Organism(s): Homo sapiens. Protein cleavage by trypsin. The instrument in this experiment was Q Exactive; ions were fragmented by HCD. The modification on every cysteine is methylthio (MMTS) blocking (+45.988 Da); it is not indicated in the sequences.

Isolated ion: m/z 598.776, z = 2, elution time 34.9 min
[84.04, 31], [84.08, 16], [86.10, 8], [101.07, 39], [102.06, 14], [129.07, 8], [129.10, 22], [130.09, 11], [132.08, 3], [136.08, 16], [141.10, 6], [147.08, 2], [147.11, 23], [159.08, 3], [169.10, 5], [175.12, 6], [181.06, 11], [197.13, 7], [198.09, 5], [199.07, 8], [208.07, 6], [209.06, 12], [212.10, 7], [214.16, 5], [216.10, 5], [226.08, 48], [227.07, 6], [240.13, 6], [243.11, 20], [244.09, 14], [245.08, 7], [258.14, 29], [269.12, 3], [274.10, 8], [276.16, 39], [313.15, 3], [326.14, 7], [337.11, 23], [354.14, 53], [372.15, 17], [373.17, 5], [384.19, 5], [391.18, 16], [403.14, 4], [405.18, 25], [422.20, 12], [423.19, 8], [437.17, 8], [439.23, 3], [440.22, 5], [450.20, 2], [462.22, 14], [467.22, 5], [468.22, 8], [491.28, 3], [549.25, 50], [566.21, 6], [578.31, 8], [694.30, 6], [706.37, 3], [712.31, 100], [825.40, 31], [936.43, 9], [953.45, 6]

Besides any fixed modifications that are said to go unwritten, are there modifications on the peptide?
No, there is none to report.

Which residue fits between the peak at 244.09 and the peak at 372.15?
It works out to 128.06, which fits glutamine (Q) (residue mass 128.06).

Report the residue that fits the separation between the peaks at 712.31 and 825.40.
The peaks are 113.09 apart, matching leucine or isoleucine (L/I) with residue mass 113.08.

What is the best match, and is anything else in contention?
ENQIYSADEK
Match confidence: 99%
Other possibilities: -

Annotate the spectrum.
imm E-H2O 84.04, imm K-NH3 84.08, imm L/I 86.10, imm Q 101.07, a(1) 102.06, y(1)-H2O 129.10, y(1)-NH3 130.09, imm Y 136.08, y(1) 147.11, SA internal 159.08, a(2) 216.10, b(2)-H2O 226.08, b(2)-NH3 227.07, NQ internal 243.11, b(2) 244.09, DE internal 245.08, y(2)-H2O 258.14, SAD internal 274.10, y(2) 276.16, b(3)-H2O 354.14, b(3) 372.15, y(3)-H2O 373.17, y(3) 391.18, SADE internal 403.14, YSAD internal 437.17, y(4) 462.22, b(4)-H2O 467.22, y(8)-H2O++ 468.22, y(5) 549.25, y(6)-H2O 694.30, y(6) 712.31, y(7) 825.40, y(8)-NH3 936.43, y(8) 953.45

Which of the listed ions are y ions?
y1, y2, y3, y4, y5, y6, y7 and y8.